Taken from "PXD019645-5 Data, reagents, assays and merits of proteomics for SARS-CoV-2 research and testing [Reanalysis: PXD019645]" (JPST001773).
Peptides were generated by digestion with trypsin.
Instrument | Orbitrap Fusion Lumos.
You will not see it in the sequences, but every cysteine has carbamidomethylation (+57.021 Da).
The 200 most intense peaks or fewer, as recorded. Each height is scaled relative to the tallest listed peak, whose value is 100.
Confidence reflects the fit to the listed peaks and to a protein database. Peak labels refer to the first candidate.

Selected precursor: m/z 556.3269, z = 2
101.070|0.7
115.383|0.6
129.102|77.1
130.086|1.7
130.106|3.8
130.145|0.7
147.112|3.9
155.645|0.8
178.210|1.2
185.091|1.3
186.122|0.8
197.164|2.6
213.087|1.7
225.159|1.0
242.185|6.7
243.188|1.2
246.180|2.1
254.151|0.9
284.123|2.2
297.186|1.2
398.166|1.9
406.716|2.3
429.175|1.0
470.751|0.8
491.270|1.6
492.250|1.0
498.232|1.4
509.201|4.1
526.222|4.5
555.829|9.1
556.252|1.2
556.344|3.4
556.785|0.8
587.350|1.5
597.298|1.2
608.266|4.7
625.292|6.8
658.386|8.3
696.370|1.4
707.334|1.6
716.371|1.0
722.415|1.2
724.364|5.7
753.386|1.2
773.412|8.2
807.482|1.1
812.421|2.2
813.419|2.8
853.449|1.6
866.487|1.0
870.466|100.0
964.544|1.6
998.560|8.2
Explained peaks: 129.10 -> y1-H2O, 130.09 -> y1-NH3, 130.11 -> y1-H2O 13C, 147.11 -> y1, 185.09 -> internal PD-CO, 213.09 -> internal PD, 225.16 -> b2-NH3, 242.19 -> b2, 243.19 -> b2 13C, 246.18 -> y2, 254.15 -> b5-H2O++, 284.12 -> internal PDA, 398.17 -> internal PDAN, 491.27 -> y10-NH3++, 526.22 -> internal PDANGA, 587.35 -> y6, 658.39 -> y7, 696.37 -> b7, 773.41 -> y8, 870.47 -> y9, 998.56 -> y10
Top candidate: IKPDANGAVVK
Probability correct: 99%
Alternatives: n/a
PTMs: none | Elemental formula: C49H86N14O15 | Monoisotopic mass: 1110.6397 Da | Precursor error: -0.4 ppm | Intensity explained: 78% | Bonds covered: 8 of 10 | Stretches of unproven order: N6-G7, A8-V9